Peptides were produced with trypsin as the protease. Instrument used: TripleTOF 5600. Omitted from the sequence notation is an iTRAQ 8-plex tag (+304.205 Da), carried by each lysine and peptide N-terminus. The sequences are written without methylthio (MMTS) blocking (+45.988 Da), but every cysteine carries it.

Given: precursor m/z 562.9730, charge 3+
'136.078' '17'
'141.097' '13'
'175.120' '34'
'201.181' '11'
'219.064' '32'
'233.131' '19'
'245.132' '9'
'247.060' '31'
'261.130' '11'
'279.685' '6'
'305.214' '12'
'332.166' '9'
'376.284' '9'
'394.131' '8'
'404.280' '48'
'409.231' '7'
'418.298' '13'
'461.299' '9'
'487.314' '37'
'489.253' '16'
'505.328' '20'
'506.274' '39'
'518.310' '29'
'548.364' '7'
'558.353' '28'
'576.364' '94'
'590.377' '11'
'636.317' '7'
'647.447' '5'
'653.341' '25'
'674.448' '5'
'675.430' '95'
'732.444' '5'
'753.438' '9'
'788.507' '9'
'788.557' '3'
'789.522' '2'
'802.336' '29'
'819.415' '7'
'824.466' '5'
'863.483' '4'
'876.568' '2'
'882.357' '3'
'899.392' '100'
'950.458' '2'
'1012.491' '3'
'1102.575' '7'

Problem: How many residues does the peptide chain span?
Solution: 12 amino acid residues.

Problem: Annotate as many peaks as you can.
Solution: [(175.12, "y1 +R"), (506.27, "y4 +PYA"), (653.34, "y5 +F"), (802.34, "y6 +C"), (899.39, "y7 +P"), (1012.49, "y8 +I"), (404.28, "b1 +V"), (505.33, "b2 +T"), (576.36, "b3 +A"), (675.43, "b4 +V"), (788.51, "b5 +I"), (489.25, "y4-17"), (636.32, "y5-17"), (882.36, "y7-17"), (487.31, "b2-18"), (558.35, "b3-18"), (376.28, "a1"), (548.36, "a3"), (136.08, "imm Y"), (305.21, "whole tag")]

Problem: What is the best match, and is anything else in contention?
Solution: VTAVIPCFPYAR 99%

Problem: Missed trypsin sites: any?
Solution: No missed cleavages.

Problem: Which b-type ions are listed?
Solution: b1, b2, b3, b4 and b5.